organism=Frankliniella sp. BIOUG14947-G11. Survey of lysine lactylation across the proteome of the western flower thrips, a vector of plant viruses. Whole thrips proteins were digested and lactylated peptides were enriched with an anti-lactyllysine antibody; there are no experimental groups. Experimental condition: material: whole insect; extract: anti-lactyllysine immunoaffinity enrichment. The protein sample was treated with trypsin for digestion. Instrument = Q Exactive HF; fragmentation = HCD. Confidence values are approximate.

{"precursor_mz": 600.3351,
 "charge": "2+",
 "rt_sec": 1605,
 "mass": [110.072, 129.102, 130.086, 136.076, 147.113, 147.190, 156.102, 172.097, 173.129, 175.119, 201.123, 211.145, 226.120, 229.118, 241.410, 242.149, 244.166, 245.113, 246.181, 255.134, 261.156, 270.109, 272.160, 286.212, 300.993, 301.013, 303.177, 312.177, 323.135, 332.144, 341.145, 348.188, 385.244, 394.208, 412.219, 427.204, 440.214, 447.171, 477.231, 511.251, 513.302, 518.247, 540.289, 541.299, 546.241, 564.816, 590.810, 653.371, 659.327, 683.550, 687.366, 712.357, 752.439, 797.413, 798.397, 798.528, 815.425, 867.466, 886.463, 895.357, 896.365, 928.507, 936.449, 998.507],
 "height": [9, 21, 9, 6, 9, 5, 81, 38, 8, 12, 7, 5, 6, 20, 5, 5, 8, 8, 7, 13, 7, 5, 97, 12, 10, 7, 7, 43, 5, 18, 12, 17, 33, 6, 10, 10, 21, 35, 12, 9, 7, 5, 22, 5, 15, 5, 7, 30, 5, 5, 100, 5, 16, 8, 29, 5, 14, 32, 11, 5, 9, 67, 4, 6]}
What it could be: {"AK[+72.0211]LQPIESNK": "strong"}
Modified residues: lactylation on K2 | Formula: C52H90N14O18 | Mass error: -0.1 ppm | Explained intensity: 44% | Bonds covered: 8 of 9 | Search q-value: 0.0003 | Precursor neutral mass: 1198.656 Da
Ion assignments: 129.102 [y1-H2O+] | 130.086 [y1-NH3+] | 147.113 [y1+] | 211.145 [int. PI] | 226.120 [int. QP] | 242.149 [int. LQ] | 244.166 [a2+] | 255.134 [b2-NH3+] | 261.156 [y2+] | 272.160 [b2+] | 348.188 [y3+] | 385.244 [b3+] | 477.231 [y4+] | 513.302 [b4+] | 564.816 [y9++] | 687.366 [y6+] | 797.413 [y7-H2O+] | 798.397 [y7-NH3+] | 815.425 [y7+] | 928.507 [y8+]